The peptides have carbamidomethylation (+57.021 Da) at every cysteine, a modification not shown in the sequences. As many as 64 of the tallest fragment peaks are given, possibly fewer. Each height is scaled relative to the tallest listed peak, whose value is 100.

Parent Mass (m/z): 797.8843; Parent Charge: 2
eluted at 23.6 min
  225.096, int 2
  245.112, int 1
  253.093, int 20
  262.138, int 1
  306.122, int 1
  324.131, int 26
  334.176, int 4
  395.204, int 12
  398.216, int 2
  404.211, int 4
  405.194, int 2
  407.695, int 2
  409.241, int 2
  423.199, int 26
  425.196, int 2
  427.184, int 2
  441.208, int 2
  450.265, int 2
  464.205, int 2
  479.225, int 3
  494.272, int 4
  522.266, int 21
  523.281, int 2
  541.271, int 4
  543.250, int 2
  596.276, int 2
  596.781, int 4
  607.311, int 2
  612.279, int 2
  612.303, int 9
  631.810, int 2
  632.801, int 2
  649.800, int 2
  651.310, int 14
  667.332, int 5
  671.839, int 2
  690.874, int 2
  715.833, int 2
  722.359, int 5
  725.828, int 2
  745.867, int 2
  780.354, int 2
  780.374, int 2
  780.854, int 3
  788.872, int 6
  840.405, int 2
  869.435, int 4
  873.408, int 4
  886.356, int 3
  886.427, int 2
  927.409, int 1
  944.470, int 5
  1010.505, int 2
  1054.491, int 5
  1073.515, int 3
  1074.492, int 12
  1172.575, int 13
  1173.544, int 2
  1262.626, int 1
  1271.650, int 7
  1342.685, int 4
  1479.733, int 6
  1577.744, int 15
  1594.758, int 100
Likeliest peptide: DHAVVEAFNAHAADK
Assignment confidence: 99%
Other candidates: n/a
Molecular formula: C69H103N21O23; Precursor error: +0.3 ppm; Backbone bonds with an ion: 12 of 14; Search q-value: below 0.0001; Protein: S-adenosylmethionine-dependent methyltransferase (CCNA_00065, A0A0H3C5V4); Protein's organism: Caulobacter vibrioides; Order not fixed by the main ion series: F8-N9, D14-K15
Fragment ions: {"225.096": "a2", "245.112": "y2-NH3", "253.093": "b2", "262.138": "y2", "306.122": "b3-H2O", "324.131": "b3", "395.204": "a4", "404.211": "y4", "405.194": "b4-H2O", "423.199": "b4", "494.272": "a5", "522.266": "b5", "541.271": "y5", "596.276": "b11^2", "612.303": "y6", "631.810": "b12^2", "651.310": "b6", "671.839": "y13^2", "715.833": "b14-H2O^2", "722.359": "b7", "788.872": "p-H2O^2", "873.408": "y8", "944.470": "y9", "1054.491": "b10", "1073.515": "y10", "1172.575": "y11", "1173.544": "b11-H2O", "1271.650": "y12", "1342.685": "y13", "1479.733": "y14", "1594.758": "p"}

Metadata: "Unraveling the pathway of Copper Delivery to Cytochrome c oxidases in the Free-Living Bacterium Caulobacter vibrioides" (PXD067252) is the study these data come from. Source organism: Caulobacter vibrioides NA1000. Proteins were cut into peptides with trypsin. Instrument = timsTOF Pro.